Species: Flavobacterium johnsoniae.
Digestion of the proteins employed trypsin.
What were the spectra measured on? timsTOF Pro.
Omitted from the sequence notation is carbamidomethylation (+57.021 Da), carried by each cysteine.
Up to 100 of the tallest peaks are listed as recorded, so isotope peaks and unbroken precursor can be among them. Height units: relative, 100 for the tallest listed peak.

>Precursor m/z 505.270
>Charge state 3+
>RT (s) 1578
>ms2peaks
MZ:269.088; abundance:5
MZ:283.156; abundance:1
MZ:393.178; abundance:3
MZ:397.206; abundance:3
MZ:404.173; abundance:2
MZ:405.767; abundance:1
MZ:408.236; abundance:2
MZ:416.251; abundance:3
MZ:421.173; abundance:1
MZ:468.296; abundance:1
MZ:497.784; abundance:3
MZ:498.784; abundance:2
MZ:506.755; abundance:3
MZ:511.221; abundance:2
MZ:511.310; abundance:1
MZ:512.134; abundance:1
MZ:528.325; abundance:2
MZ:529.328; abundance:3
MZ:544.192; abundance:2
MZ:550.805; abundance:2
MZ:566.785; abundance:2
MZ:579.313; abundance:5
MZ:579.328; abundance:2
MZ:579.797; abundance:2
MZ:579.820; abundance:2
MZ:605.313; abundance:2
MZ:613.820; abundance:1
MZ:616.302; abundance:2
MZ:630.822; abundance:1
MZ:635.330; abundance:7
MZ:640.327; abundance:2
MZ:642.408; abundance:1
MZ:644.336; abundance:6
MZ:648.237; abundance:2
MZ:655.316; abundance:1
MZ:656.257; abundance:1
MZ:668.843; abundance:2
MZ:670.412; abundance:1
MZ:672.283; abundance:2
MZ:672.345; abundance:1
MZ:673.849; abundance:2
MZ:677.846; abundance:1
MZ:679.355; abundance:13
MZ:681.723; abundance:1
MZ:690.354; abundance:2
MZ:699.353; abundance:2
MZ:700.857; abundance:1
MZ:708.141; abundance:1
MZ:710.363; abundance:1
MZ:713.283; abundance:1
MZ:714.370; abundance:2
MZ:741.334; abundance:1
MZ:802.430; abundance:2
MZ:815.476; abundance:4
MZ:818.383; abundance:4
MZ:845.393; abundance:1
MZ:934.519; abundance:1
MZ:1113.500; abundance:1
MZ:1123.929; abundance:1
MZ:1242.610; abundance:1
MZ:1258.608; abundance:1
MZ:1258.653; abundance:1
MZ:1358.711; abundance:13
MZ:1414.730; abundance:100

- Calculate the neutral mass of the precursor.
  Evaluating 3 × (m/z − 1.00728) gives 1512.788 Da.

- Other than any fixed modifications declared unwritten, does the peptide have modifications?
  The answer is no.

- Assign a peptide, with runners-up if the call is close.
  {"VGAEYYFRPQKR": "confident, 99%"}

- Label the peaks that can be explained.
  m/z 528.325: y4
m/z 416.251: y6(2+) +FR
m/z 497.784: y7(2+) +Y
m/z 579.313: y8(2+) +Y
m/z 679.355: y10(2+) +AE
m/z 1414.730: y11 +G
m/z 699.353: y11-NH3(2+)
m/z 421.173: GAEY internal
m/z 579.820: y8(2+) M+1